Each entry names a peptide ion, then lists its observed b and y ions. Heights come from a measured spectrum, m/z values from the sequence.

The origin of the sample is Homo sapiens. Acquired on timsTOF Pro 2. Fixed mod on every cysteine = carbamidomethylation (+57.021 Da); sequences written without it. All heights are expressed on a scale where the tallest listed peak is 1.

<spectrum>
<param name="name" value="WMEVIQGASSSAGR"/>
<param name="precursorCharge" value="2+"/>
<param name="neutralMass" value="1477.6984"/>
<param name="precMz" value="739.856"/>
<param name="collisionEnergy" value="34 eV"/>
<mz>546.2381 564.2736 635.3107 659.3221 692.3322 787.3807 820.3907 844.4022 933.4749 1032.5432</mz>
<rel>1.00 0.40 0.13 0.79 0.61 0.69 0.55 0.15 0.17 0.64</rel>
<label>"b4" "y6" "y7" "b5" "y8" "b6" "y9" "b7" "y10" "y11"</label>
</spectrum>

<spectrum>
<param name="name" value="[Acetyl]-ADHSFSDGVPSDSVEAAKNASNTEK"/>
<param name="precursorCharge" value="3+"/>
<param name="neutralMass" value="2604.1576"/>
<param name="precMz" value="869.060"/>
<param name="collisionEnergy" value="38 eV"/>
<mz>446.2302 453.1729 517.2673 578.2780 600.2413 649.3151 672.7706 674.8388 763.3581 802.3002 824.3947 857.8632 859.3217 891.4531 902.4396 958.3901 962.4902 1003.4691 1033.5272 1077.0033 1114.9882 1120.5193 1142.4749 1344.5338 1572.6449</mz>
<rel>0.50 0.22 1.00 0.59 0.33 0.30 0.22 0.71 0.44 0.10 0.71 0.50 0.53 0.38 0.38 0.88 0.10 0.20 0.40 0.64 0.40 0.50 0.70 0.67 0.10</rel>
<label>"y8++" "b4" "y10++" "y5" "b5" "y6" "b13++" "y13++" "y7" "b7" "y16++" "b17++" "b8" "y8" "y18++" "b9" "y9" "y20++" "y10" "y21++" "b22++" "y22++" "b11" "b13" "b15"</label>
</spectrum>

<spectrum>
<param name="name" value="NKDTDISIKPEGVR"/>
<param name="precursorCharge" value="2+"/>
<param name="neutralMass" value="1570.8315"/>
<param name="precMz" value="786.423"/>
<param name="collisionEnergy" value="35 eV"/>
<mz>331.2088 459.2198 557.3042 685.3992 687.3308 774.3628 885.5153 887.4469 998.5993 1015.5419 1113.6262 1214.6740</mz>
<rel>0.65 0.19 0.39 0.28 1.00 0.08 0.40 0.36 0.11 0.27 0.58 0.08</rel>
<label>"y3" "b4" "y5" "y6" "b6" "b7" "y8" "b8" "y9" "b9" "y10" "y11"</label>
</spectrum>

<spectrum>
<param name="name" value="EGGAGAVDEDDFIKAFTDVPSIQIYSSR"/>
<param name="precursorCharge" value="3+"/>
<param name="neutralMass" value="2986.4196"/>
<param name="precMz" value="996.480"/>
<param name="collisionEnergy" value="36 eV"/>
<mz>443.1885 512.2463 525.7825 542.2569 657.2839 811.8703 856.4543 862.3941 919.9076 953.5051 969.4418 1016.3803 1050.5579 1101.5575 1163.4487 1223.5923 1238.5975 1264.6532 1273.1265 1276.5328</mz>
<rel>0.29 0.57 0.37 0.21 0.79 1.00 0.71 0.46 0.55 0.70 0.64 0.77 0.13 0.49 0.42 0.10 0.43 0.11 0.42 0.44</rel>
<label>"b6" "y4" "y9++" "b7" "b8" "b16++" "y15++" "b17++" "b18++" "y8" "b19++" "b11" "y9" "y19++" "b12" "y21++" "b24++" "y11" "y22++" "b13"</label>
</spectrum>

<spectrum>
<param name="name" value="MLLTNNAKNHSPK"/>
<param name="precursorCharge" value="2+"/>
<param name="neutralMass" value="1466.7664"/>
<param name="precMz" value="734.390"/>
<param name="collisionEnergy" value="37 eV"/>
<mz>244.1656 331.1976 687.3494 1137.5834 1223.6492 1224.6154</mz>
<rel>0.49 1.00 0.79 0.60 0.85 0.96</rel>
<label>"y2" "y3" "b6" "b10" "y11" "b11"</label>
</spectrum>

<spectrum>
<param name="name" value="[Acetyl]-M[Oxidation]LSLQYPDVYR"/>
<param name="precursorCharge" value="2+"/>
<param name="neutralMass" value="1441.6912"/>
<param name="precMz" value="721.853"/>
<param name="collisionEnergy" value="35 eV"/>
<mz>303.1373 338.1823 390.1693 437.2507 503.2534 631.3120 649.3304 794.3753 812.3937 940.4523 1053.5364 1140.5684 1253.6525</mz>
<rel>0.52 0.18 0.31 0.50 0.39 1.00 0.80 0.41 0.56 0.90 0.39 0.25 0.36</rel>
<label>"b2" "y2" "b3" "y3" "b4" "b5" "y5" "b6" "y6" "y7" "y8" "y9" "y10"</label>
</spectrum>

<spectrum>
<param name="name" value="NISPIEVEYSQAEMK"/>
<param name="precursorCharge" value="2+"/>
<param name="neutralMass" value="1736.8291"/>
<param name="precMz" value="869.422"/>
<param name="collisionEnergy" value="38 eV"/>
<mz>228.1343 315.1663 654.3457 753.4141 856.3869 882.4567 985.4295 1045.5200 1084.4979 1213.5405 1326.6246 1423.6774 1510.7094 1591.7308</mz>
<rel>0.62 0.54 0.31 0.27 0.11 0.24 0.25 0.12 0.47 0.46 0.63 0.52 1.00 0.36</rel>
<label>"b2" "b3" "b6" "b7" "y7" "b8" "y8" "b9" "y9" "y10" "y11" "y12" "y13" "b14"</label>
</spectrum>

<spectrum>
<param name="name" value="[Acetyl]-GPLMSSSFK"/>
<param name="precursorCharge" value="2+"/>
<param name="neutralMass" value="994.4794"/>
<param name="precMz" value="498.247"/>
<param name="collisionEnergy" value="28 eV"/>
<mz>294.1812 381.2133 441.2166 468.2453 615.2807 686.3178 849.3811</mz>
<rel>0.67 0.81 0.89 1.00 0.98 0.12 0.49</rel>
<label>"y2" "y3" "b4" "y4" "b6" "y6" "b8"</label>
</spectrum>

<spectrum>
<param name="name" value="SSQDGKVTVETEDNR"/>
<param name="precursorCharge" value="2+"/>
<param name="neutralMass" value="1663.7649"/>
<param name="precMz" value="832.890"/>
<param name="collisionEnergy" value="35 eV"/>
<mz>404.1888 418.1569 634.2791 702.3417 763.3217 862.3901 902.4578 963.4378 1031.5004 1062.5062</mz>
<rel>0.24 0.53 0.87 0.59 1.00 0.66 0.37 0.49 0.57 0.34</rel>
<label>"y3" "b4" "y5" "b7" "y6" "y7" "b9" "y8" "b10" "y9"</label>
</spectrum>

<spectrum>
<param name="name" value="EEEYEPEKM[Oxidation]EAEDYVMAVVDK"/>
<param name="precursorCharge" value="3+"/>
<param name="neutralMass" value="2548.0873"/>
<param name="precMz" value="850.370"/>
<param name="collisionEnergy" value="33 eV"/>
<mz>259.0925 262.1397 361.2082 388.1350 460.2766 462.7466 520.2601 531.3137 551.1984 591.2370 620.2999 655.7583 662.3542 680.2410 684.8212 691.2769 755.7982 758.3389 761.4226 813.3116 822.3864 886.9077 894.8433 906.3364 924.4859 935.4341 944.3775 999.9554 1039.5128 1045.4163 1081.4871 1144.4847 1146.0083 1168.5554 1310.5093</mz>
<rel>0.43 0.80 0.35 0.46 0.69 0.43 0.31 0.31 0.43 0.70 0.68 0.54 0.56 1.00 0.46 0.40 0.59 0.48 0.45 0.88 0.43 0.66 0.87 0.08 0.48 0.75 0.57 0.65 0.41 0.39 0.54 0.37 0.52 0.31 0.08</rel>
<label>"b2" "y2" "y3" "b3" "y4" "y8++" "y9++" "y5" "b4" "b9++" "y11++" "b10++" "y6" "b5" "y12++" "b11++" "b12++" "y13++" "y7" "b13++" "y14++" "y15++" "b14++" "b7" "y8" "y16++" "b15++" "y17++" "y9" "b17++" "y18++" "b19++" "y19++" "y10" "b10"</label>
</spectrum>

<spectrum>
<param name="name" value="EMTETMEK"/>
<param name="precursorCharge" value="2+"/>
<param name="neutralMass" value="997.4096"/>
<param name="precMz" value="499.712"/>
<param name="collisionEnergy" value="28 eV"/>
<mz>261.0904 276.1554 362.1380 407.1959 491.1806 508.2436 592.2283 637.2861 738.3339 852.3114 869.3743</mz>
<rel>0.18 0.21 0.13 0.32 0.03 0.60 0.13 0.53 1.00 0.17 0.23</rel>
<label>"b2" "y2" "b3" "y3" "b4" "y4" "b5" "y5" "y6" "b7" "y7"</label>
</spectrum>

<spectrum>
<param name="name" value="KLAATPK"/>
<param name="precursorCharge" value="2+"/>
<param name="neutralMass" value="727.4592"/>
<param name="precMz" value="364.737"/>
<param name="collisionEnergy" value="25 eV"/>
<mz>244.1656 313.2234 345.2133 416.2504 485.3082 487.2875 582.3610 600.3715</mz>
<rel>0.20 0.38 0.14 0.13 0.24 0.79 0.13 1.00</rel>
<label>"y2" "b3" "y3" "y4" "b5" "y5" "b6" "y6"</label>
</spectrum>

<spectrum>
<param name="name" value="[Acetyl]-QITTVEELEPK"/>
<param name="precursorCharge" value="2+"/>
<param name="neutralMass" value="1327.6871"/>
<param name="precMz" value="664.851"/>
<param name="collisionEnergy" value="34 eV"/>
<mz>244.1656 373.2082 615.3348 714.3668 843.4094 843.4458 944.4935 956.4935 1085.5361</mz>
<rel>0.87 0.53 1.00 0.71 0.55 0.45 0.77 0.76 0.44</rel>
<label>"y2" "y3" "y5" "b6" "b7" "y7" "y8" "b8" "b9"</label>
</spectrum>